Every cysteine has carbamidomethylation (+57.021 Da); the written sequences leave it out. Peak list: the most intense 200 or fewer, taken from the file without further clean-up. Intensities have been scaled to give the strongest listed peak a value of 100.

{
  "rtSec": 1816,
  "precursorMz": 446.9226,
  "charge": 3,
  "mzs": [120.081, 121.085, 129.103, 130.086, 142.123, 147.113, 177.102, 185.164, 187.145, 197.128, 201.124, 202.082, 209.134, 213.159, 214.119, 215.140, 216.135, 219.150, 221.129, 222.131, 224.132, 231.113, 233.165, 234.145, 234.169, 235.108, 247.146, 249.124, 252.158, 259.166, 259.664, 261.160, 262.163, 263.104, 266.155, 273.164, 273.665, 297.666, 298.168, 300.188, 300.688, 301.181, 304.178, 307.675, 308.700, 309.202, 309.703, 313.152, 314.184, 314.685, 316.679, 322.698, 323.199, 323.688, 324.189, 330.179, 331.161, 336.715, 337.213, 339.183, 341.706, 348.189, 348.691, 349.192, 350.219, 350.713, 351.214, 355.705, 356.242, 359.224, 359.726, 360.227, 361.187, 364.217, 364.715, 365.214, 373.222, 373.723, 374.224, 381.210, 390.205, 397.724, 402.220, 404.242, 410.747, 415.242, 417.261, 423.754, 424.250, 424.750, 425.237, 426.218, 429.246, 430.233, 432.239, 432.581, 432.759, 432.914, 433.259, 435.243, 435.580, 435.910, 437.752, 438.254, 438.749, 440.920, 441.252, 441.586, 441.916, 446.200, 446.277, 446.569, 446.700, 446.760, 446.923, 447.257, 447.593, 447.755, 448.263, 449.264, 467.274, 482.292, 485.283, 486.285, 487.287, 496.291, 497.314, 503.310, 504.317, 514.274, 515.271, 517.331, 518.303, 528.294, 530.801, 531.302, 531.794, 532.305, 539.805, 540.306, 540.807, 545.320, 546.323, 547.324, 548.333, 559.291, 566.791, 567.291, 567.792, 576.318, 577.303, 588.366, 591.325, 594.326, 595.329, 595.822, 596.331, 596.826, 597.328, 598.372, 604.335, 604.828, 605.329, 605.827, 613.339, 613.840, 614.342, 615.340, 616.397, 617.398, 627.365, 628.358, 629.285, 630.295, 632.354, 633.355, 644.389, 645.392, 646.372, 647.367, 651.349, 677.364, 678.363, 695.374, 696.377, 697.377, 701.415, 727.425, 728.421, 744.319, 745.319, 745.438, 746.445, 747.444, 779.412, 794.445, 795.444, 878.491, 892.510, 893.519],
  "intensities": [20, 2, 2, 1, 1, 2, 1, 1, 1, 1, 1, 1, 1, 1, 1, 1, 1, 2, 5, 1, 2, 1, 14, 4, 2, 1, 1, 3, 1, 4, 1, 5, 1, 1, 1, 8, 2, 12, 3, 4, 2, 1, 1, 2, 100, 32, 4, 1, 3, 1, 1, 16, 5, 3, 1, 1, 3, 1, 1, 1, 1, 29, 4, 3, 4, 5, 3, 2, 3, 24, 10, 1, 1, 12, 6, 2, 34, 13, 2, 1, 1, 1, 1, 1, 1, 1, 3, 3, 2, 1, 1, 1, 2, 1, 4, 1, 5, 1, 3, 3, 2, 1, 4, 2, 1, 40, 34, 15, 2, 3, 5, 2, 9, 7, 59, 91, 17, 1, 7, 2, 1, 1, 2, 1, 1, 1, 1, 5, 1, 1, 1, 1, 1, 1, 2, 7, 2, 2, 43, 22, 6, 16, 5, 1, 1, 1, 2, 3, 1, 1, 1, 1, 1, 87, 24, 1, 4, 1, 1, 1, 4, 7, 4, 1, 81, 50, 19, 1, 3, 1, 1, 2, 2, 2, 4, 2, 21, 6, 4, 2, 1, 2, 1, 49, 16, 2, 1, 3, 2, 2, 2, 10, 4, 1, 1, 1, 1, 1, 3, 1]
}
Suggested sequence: LFRQVTFVNSK [99%]
Monoisotopic mass: 1337.7456 Da; Mass error: +0.3 ppm; Explained intensity: 74%; Backbone bonds with an ion: 10 of 10; Stretches of unproven order: none
Fragment assignments:
120.081 → imm F
121.085 → imm F 13C
129.103 → y1-H2O
130.086 → y1-NH3
147.113 → y1
201.124 → int(VT)
202.082 → int(NS)
209.134 → b3++
214.119 → int(VN)
216.135 → y2-H2O
219.150 → int(FV-CO)
221.129 → int(TF-CO)
222.131 → int(TF-CO) 13C
224.132 → y4++
231.113 → int(TF-H2O)
233.165 → a2
234.145 → y2
234.169 → a2 13C
247.146 → int(FV)
249.124 → int(TF)
261.160 → b2
262.163 → b2 13C
273.164 → b4++
273.665 → b4++ 13C
297.666 → y5++
298.168 → y5++ 13C
304.178 → int(FR)
314.184 → b5-NH3++
314.685 → b5-NH3++ 13C
322.698 → b5++
323.199 → b5++ 13C
330.179 → y3-H2O
331.161 → y3-NH3
339.183 → y6-H2O++
348.189 → y3
349.192 → y3 13C
361.187 → int(FVN)
364.217 → b6-H2O++
364.715 → b6-H2O++ 13C
365.214 → b6-H2O++ 13C2
373.222 → b6++
373.723 → b6++ 13C
374.224 → b6++ 13C2
397.724 → y7++
417.261 → b3
429.246 → y4-H2O
430.233 → y4-NH3
432.239 → int(FRQ)
437.752 → b7-H2O++
438.254 → b7-H2O++ 13C
440.920 → prec-H2O+++
441.252 → prec-H2O+++ 13C
441.586 → prec-H2O+++ 13C2
446.923 → prec+++
447.257 → int(VTFV)
448.263 → int(VTFV) 13C
449.264 → int(VTFV) 13C2
485.283 → int(RQVT)
486.285 → int(RQVT) 13C
496.291 → b8++
528.294 → b4-NH3
530.801 → y9-H2O++
531.302 → int(FRQV)
532.305 → int(FRQV) 13C
539.805 → y9++
540.306 → y9++ 13C
540.807 → y9++ 13C2
545.320 → b4
546.323 → b4 13C
547.324 → b4 13C2
576.318 → y5-H2O
577.303 → y5-NH3
594.326 → y5
595.329 → y5 13C
596.331 → y5 13C2
604.335 → y10-H2O++
604.828 → y10-NH3++
605.329 → y10-NH3++ 13C
605.827 → y10-NH3++ 13C2
613.339 → y10++
613.840 → y10++ 13C
614.342 → y10++ 13C2
616.397 → a5
617.398 → a5 13C
627.365 → b5-NH3
644.389 → b5
645.392 → b5 13C
677.364 → y6-H2O
678.363 → y6-H2O 13C
695.374 → y6
696.377 → y6 13C
697.377 → y6 13C2
727.425 → b6-H2O
745.438 → b6
746.445 → b6 13C
747.444 → b6 13C2
794.445 → y7
795.444 → y7 13C
892.510 → b7
893.519 → b7 13C

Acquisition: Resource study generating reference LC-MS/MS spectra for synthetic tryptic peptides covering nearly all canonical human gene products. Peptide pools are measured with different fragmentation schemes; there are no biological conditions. Fragmentation method: HCD. Sample: chemically synthesised peptides.